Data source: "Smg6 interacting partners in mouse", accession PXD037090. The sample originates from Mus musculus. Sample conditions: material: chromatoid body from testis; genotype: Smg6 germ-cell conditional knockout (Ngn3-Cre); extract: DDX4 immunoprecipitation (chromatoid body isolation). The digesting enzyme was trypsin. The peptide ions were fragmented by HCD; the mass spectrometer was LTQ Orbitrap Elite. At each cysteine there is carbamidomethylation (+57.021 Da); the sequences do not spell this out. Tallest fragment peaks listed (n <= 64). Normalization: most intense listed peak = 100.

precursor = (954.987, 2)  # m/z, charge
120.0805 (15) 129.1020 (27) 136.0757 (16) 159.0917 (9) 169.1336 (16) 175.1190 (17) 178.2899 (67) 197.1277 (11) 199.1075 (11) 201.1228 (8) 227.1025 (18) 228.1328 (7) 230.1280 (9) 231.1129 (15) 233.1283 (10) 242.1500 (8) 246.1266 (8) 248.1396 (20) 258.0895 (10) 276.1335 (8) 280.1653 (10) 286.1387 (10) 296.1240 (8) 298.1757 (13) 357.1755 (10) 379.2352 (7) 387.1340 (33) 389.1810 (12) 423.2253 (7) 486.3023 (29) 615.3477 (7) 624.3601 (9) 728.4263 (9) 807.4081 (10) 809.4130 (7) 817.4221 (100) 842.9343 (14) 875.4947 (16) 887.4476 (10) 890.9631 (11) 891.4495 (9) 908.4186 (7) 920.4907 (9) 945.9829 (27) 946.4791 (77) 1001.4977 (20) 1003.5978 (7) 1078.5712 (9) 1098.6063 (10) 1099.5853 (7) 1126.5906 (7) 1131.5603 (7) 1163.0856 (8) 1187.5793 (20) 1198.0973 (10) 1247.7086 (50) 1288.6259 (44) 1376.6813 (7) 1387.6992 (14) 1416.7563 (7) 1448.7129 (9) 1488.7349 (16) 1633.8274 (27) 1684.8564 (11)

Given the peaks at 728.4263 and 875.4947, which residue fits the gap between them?
The gap comes to 147.0684. The residue that fits is phenylalanine (F), residue mass 147.0684.

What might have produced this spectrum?
QFPCEPFKFLEPTLR
Confidence: confident, 99%

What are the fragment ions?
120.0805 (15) [immonium F] 129.1020 (27) [unassigned] 136.0757 (16) [unassigned] 159.0917 (9) [unassigned] 169.1336 (16) [unassigned] 175.1190 (17) [y(1)] 178.2899 (67) [unassigned] 197.1277 (11) [unassigned] 199.1075 (11) [int(PT)] 201.1228 (8) [unassigned] 227.1025 (18) [int(EP)] 228.1328 (7) [unassigned] 230.1280 (9) [unassigned] 231.1129 (15) [unassigned] 233.1283 (10) [unassigned] 242.1500 (8) [unassigned] 246.1266 (8) [unassigned] 248.1396 (20) [a(2)] 258.0895 (10) [int(PC)] 276.1335 (8) [b(2)] 280.1653 (10) [unassigned] 286.1387 (10) [unassigned] 296.1240 (8) [unassigned] 298.1757 (13) [unassigned] 357.1755 (10) [unassigned] 379.2352 (7) [unassigned] 387.1340 (33) [int(PCE)] 389.1810 (12) [unassigned] 423.2253 (7) [unassigned] 486.3023 (29) [y(4)] 615.3477 (7) [y(5)] 624.3601 (9) [y(10)++] 728.4263 (9) [y(6)] 807.4081 (10) [unassigned] 809.4130 (7) [unassigned] 817.4221 (100) [y(13)++] 842.9343 (14) [unassigned] 875.4947 (16) [y(7)] 887.4476 (10) [unassigned] 890.9631 (11) [y(14)++] 891.4495 (9) [unassigned] 908.4186 (7) [unassigned] 920.4907 (9) [unassigned] 945.9829 (27) [p-H2O++] 946.4791 (77) [p-NH3++] 1001.4977 (20) [unassigned] 1003.5978 (7) [y(8)] 1078.5712 (9) [unassigned] 1098.6063 (10) [unassigned] 1099.5853 (7) [unassigned] 1126.5906 (7) [unassigned] 1131.5603 (7) [unassigned] 1163.0856 (8) [unassigned] 1187.5793 (20) [unassigned] 1198.0973 (10) [unassigned] 1247.7086 (50) [y(10)] 1288.6259 (44) [unassigned] 1376.6813 (7) [unassigned] 1387.6992 (14) [unassigned] 1416.7563 (7) [unassigned] 1448.7129 (9) [unassigned] 1488.7349 (16) [unassigned] 1633.8274 (27) [y(13)] 1684.8564 (11) [unassigned]

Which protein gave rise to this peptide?
Aspartate--tRNA ligase, cytoplasmic (Dars1, Q922B2), residues 331 to 345.